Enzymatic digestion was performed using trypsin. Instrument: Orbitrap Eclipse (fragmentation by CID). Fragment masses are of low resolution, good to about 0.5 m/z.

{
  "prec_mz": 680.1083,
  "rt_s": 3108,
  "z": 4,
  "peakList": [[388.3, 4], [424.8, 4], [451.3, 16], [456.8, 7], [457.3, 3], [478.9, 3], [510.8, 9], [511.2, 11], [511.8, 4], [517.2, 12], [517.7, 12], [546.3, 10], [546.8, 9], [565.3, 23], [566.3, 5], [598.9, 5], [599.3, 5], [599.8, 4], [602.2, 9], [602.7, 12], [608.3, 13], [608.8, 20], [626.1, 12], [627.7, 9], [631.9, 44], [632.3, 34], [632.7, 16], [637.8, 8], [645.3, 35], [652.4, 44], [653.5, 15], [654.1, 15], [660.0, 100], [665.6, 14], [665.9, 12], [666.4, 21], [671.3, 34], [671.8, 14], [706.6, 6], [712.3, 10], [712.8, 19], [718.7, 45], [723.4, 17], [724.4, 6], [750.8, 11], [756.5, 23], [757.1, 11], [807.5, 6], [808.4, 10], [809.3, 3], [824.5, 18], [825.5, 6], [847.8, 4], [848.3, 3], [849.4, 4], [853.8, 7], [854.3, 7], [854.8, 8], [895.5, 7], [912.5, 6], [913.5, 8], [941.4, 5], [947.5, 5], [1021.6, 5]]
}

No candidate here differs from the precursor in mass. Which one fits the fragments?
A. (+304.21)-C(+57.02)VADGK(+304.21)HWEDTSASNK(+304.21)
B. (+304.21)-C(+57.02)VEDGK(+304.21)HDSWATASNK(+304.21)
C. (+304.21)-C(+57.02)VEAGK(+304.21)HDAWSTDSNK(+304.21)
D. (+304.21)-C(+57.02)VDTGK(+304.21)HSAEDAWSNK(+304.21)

Answer: B

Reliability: confident
Assignments: y1 = 451.3, b2-18 = 546.3, y2 = 565.3, y2 isotope = 566.3, b11^3 = 632.3, y3 = 652.4, y3 isotope = 653.5, b14^3 or y14^3 = 718.7, y4 = 723.4, y4 isotope = 724.4, y5-17 = 807.5, b4 = 808.4, b4 isotope = 809.3, y5 = 824.5, y5 isotope = 825.5, y6 = 895.5, b11^2 = 947.5